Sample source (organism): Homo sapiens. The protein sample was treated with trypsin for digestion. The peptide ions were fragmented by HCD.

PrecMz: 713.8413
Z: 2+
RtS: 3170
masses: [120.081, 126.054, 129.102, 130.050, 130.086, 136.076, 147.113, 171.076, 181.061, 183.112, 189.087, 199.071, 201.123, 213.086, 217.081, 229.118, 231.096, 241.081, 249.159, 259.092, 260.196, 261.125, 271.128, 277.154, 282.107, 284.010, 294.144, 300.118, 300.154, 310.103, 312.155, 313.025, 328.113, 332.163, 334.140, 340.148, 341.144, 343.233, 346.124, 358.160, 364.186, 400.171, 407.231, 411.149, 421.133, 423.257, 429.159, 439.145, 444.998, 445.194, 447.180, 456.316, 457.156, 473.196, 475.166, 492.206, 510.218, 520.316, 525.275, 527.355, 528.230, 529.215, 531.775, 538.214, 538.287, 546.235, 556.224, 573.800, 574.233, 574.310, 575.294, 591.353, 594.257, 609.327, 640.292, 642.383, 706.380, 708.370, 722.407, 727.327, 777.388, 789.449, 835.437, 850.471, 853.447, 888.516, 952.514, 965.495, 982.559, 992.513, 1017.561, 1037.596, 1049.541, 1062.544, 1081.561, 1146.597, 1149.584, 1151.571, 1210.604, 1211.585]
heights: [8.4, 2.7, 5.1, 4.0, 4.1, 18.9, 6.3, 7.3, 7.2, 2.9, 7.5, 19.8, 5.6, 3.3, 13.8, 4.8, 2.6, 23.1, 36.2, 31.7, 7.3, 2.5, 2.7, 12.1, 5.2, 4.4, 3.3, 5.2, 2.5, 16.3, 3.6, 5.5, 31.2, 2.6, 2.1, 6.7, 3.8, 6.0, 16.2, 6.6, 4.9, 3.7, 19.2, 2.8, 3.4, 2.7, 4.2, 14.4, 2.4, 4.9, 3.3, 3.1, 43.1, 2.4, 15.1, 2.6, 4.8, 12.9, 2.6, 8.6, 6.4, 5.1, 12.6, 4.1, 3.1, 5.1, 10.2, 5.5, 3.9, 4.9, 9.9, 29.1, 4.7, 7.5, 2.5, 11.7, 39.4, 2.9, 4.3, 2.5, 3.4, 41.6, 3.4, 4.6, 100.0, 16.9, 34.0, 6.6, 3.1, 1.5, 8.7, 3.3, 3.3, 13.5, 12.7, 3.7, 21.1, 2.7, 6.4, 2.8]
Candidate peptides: {"ESEEVFDALM[+15.9949]LK": "firm"}
PTMs: oxidation on M10 | Molecular formula: C62H99N13O23S | Theoretical neutral mass: 1425.6697 Da | Mass error: -1.2 ppm | Matched intensity: 65% | Backbone bonds with an ion: 10 of 11 | Species: Homo sapiens | Neutral mass: 1425.668 Da
Peak identities: imm(F) at 120.081, y1-18 at 129.102, y1-17 at 130.086, y1 at 147.113, a2 at 189.087, b2-18 at 199.071, internal-EV-28 at 201.123, b2 at 217.081, internal-EV at 229.118, internal-EE-28 at 231.096, internal-EE-18 at 241.081, internal-EE at 259.092, y2 at 260.196, internal-LM[+15.9949] at 261.125, internal-DAL at 300.154, b3-18 at 328.113, internal-ALM[+15.9949] at 332.163, internal-FDA at 334.140, internal-EEV-18 at 340.148, y3-64 at 343.233, b3 at 346.124, internal-EEV at 358.160, y3 at 407.231, internal-SEEV at 445.194, y4-64 at 456.316, b4-18 at 457.156, b4 at 475.166, y4 at 520.316, y5-64 at 527.355, b5-18 at 556.224, b5 at 574.233, y5 at 591.353, y6-64 at 642.383, y6 at 706.380, y7-64 at 789.449, y7-18 at 835.437, y7 at 853.447, y8-64 at 888.516, y8 at 952.514, y9-64 at 1017.561, y9 at 1081.561, y10-64 at 1146.597, y10 at 1210.604